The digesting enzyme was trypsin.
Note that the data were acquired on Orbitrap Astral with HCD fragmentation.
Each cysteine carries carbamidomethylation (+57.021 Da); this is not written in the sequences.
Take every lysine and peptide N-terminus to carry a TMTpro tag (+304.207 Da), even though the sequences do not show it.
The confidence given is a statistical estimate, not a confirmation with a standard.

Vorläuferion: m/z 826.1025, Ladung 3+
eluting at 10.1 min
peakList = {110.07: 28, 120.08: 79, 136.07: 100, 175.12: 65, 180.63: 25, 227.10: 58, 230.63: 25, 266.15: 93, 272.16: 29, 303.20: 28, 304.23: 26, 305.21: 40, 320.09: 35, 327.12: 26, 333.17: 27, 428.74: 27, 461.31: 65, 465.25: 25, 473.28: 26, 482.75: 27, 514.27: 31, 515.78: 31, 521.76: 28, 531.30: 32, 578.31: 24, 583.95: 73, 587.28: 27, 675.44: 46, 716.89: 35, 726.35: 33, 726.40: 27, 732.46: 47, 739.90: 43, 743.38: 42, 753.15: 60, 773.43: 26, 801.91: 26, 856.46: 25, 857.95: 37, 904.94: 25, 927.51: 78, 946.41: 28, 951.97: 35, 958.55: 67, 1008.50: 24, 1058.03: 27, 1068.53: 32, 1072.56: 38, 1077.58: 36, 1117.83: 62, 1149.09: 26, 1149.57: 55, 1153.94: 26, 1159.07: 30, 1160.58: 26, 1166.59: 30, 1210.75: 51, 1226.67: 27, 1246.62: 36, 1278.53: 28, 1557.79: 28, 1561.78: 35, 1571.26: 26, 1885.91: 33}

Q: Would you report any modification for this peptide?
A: The answer is no.

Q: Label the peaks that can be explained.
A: 175.12 y1; 230.63 y3 2+; 531.30 y4; 266.15 y4 2+; 743.38 y6; 856.46 y7; 428.74 y7 2+; 927.51 y8; 521.76 y9 2+; 578.31 y10 2+; 951.97 y17 2+; 1008.50 y18 2+; 1058.03 y19 2+; 461.31 b2; 675.44 b4; 732.46 b5; 958.55 b7; 514.27 y4-NH3; 726.35 y6-NH3; 1885.91 y17-NH3; 272.16 int LTG; 136.07 Imm-Y; 305.21 tag ion

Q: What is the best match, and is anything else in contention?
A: GVLTGPEYEALDALPDAERR
Reliability: high